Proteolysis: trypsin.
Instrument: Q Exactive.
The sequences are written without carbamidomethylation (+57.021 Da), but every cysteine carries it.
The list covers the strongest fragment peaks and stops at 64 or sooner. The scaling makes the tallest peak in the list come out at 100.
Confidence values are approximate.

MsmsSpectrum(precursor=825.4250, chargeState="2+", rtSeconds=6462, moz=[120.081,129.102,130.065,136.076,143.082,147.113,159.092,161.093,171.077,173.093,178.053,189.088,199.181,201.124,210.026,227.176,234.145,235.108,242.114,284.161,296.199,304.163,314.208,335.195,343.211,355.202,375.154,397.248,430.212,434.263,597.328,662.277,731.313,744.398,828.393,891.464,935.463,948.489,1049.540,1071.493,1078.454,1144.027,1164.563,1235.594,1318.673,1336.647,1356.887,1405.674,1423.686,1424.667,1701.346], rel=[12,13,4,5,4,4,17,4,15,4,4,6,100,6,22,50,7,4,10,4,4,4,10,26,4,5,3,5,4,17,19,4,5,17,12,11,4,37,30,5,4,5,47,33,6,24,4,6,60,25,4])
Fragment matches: 147.113 (y1); 234.145 (y2); 335.195 (y3); 434.263 (y4); 597.328 (y5); 744.398 (y6); 891.464 (y7); 948.489 (y8); 1049.540 (y9); 1164.563 (y10); 1235.594 (y11); 1336.647 (y12); 1423.686 (y13); 227.176 (b2); 314.208 (b3); 129.102 (y1-H2O); 1405.674 (y13-H2O); 296.199 (b3-H2O); 397.248 (b4-H2O); 199.181 (a2); 161.093 (int. ST-CO); 171.077 (int. ST-H2O); 173.093 (int. TA); 189.088 (int. ST); 201.124 (int. LS); 375.154 (int. STAD); 120.081 (imm F); 136.076 (imm Y)
Leading candidate: LLSTADTGFFYVTSK
Reliability: 0.99
PTMs: none
Chemical formula: C77H116N16O24
Intensity explained: 78%
Bonds covered: 13 of 14
Measured neutral mass: 1648.835 Da
Stretches of unproven order: none